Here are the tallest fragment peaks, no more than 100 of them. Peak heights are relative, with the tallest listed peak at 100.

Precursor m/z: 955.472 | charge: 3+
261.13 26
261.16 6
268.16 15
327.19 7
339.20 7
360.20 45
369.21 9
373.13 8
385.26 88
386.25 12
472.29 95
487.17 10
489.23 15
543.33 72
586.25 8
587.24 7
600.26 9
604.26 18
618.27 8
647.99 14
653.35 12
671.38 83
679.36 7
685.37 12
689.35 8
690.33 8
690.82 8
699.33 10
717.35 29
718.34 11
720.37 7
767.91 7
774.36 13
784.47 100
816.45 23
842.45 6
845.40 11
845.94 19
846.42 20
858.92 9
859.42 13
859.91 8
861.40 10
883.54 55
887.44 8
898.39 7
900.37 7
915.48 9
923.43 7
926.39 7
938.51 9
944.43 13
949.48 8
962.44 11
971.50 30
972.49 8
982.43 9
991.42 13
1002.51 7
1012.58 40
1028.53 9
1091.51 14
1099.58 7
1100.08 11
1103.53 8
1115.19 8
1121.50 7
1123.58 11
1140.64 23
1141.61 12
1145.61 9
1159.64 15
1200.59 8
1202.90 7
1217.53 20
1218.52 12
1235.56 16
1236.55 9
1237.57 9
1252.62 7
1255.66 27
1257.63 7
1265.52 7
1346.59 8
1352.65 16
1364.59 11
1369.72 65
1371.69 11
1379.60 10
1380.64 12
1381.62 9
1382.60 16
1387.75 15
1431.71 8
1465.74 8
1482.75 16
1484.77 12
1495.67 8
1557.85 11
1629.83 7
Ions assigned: 784.47 y7; 472.29 y4; 385.26 y3; 671.38 y6; 543.33 y5; 1369.72 y12; 883.54 y8; 360.20 b3; 1012.58 y9; 717.35 b6; 1255.66 y11; 261.13 b2; 1140.64 y10; 1217.53 b12-H2O; 604.26 b5; 1235.56 b12; 1382.60 b13; 489.23 b4; 944.43 b9-H2O; 774.36 b7; 653.35 b6-CH4SO; 1218.52 b12-NH3; 962.44 b9; 1364.59 b13-H2O; 699.33 b6-H2O; 861.40 b8; 369.21 int ASPL; 586.25 b5-H2O; 373.13 int DQE; 1465.74 y13-NH3; 1495.67 b14; 949.48 p-H2O+++; 1629.83 y14; 1002.51 y18++; 327.19 y6-H2O++; 261.16 int FL
Best match: M[Oxidation]LVEDLGSTN[Deamidated]GTFLNDQEVLQASPLR
Certainty: 0.95
Elemental formula: C122H198N32O45S
Theoretical neutral mass: 2863.3910 Da
Bond coverage: 20 of 25
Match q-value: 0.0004
Protein match: diguanylate cyclase (MXAN_1525, Q1DC46)

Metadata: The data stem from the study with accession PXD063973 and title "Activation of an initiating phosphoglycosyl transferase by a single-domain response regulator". Species of origin: Myxococcus xanthus DK 1622. Sample details: strain: DK1622 background; material: cells. Digestion protease: trypsin. How were the spectra acquired? On Orbitrap Exploris 480, using HCD.